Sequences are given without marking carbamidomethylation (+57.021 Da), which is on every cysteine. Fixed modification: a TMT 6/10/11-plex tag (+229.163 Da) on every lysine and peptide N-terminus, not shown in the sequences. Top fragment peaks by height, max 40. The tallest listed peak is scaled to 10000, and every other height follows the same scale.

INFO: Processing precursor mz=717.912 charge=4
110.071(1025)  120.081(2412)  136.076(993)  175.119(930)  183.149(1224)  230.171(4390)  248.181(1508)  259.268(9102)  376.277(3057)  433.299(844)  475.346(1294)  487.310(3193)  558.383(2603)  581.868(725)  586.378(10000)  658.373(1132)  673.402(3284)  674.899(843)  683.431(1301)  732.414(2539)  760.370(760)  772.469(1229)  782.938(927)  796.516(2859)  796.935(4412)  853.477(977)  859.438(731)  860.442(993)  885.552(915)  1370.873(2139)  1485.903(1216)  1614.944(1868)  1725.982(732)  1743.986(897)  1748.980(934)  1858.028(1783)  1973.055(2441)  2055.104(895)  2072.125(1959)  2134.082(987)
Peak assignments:
175.119 → y1
230.171 → tag ion
487.310 → b3
558.383 → a4
586.378 → b4
673.402 → y6
683.431 → b5
772.469 → y7
796.516 → b6
885.552 → y8
1370.873 → y10
1485.903 → y11
1614.944 → y12
1725.982 → y13-18
1743.986 → y13
1858.028 → y14
1973.055 → y15
2055.104 → y16-17
2072.125 → y16
Rank 1: ISGVPIVN(deam)NEEDQKLVGIITNR via the M+1 peak - possible, 50%; or ISGVPIVNN(deam)EEDQKLVGIITNR via the M+1 peak - possible, 40%
Protein match: Inosine-5'-monophosphate dehydrogenase (guaB, P21879)
Location: 120-141
Taxon: Bacillus subtilis
Observed mass: 2867.619 Da (M+1 peak)

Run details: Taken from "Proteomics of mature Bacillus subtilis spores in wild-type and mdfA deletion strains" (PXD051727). Taxon: Bacillus subtilis PY79. Recorded for this sample: strain: PY79; material: mature spores; extract: high pH reversed-phase peptide fraction; fraction: 4. Cleaved with trypsin. Analysis was carried out on Orbitrap Fusion.